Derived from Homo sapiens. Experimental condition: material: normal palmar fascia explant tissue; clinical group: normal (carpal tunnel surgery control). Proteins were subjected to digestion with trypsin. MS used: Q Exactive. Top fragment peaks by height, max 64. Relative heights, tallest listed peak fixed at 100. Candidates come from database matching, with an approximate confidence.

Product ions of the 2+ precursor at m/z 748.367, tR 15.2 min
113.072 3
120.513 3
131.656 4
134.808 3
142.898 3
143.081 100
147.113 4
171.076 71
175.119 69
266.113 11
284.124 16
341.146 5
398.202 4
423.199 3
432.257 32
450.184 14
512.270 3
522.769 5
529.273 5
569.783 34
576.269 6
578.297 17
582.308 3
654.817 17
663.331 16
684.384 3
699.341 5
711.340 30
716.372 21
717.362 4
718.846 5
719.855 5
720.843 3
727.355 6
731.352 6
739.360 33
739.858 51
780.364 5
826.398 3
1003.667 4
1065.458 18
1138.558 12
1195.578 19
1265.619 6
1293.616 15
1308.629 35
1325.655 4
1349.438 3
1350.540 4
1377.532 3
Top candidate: GP(+15.99)P(+15.99)GP(+15.99)P(+15.99)GRP(+15.99)GNSGIR (75%)
Precursor neutral mass: 1494.719 Da
Fragment ions: 175.119: y1, 432.257: y4, 716.372: y7, 578.297: y11++, 1325.655: y13, 663.331: y13++, 719.855: y14++, 171.076: b2, 284.124: b3, 341.146: b4, 780.364: b8, 529.273: y5-NH3, 699.341: y7-NH3, 1138.558: y11-NH3, 569.783: y11-NH3++, 1195.578: y12-NH3, 1308.629: y13-NH3, 654.817: y13-NH3++, 711.340: y14-NH3++, 266.113: b3-H2O, 143.081: a2, 739.360: prec-H2O++, 739.858: prec-NH3++